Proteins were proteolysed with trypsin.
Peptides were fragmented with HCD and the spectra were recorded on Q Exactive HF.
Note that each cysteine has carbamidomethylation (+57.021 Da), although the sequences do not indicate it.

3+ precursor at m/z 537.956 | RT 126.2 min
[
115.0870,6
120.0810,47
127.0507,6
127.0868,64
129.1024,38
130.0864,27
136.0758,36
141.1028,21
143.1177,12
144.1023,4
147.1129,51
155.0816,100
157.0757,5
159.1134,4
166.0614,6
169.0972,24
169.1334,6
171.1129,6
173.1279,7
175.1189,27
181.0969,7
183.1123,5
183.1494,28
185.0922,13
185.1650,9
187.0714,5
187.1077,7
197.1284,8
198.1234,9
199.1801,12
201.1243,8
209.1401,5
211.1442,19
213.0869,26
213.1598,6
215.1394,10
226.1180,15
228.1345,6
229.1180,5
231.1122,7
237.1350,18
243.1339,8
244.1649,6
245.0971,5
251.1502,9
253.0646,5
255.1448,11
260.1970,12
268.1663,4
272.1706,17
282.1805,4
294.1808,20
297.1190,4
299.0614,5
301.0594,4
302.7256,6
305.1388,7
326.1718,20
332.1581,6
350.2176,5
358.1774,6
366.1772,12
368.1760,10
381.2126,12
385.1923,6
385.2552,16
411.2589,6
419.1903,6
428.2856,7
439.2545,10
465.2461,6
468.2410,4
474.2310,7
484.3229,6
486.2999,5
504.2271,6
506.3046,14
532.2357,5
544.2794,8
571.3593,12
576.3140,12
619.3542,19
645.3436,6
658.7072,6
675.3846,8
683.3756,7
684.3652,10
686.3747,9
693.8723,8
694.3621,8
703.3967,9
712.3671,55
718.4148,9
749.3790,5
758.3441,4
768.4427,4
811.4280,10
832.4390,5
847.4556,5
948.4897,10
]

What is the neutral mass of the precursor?
1610.846 Da, found by subtracting 1.00728 from the m/z and multiplying the difference by 3.

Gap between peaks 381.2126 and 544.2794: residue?
The step is 163.0668; tyrosine (Y) has residue mass 163.0633 and matches it.

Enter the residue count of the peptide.
15 residues long.

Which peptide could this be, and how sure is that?
* GPAPLN[Deamidated]LHVPAYSFK [probable]

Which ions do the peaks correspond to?
immonium F (120.08), a2+ (127.09), y1-H2O+ (129.10), y1-NH3+ (130.09), immonium Y (136.08), y1+ (147.11), b2+ (155.08), a3+ (198.12), b3+ (226.12), int VPA (268.17), int APL (282.18), y2+ (294.18), int PLN[Deamidated] (326.17), int PAY (332.16), int LHV (350.22), int N[Deamidated]LH (366.18), y3+ (381.21), int PAYS (419.19), int PLN[Deamidated]L (439.25), int N[Deamidated]LHV (465.25), y4+ (544.28), int PLN[Deamidated]LH (576.31), y11++ (645.34), int PLN[Deamidated]LHV (675.38), y12++ (693.87), y6-H2O+ (694.36), y6+ (712.37), y7+ (811.43), y8+ (948.49)

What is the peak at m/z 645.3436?
At m/z 645.3436: y11++, corresponding to the last 11 residues (LNLHVPAYSFK), charge 2+.

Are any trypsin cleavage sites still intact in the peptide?
It has none.

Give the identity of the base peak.
The ion observed at m/z 155.0816 is b2+. It represents the first 2 residues (GP), charge 1+.

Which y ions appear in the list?
y1, y2, y3, y4, y6, y7, y8, y11 and y12.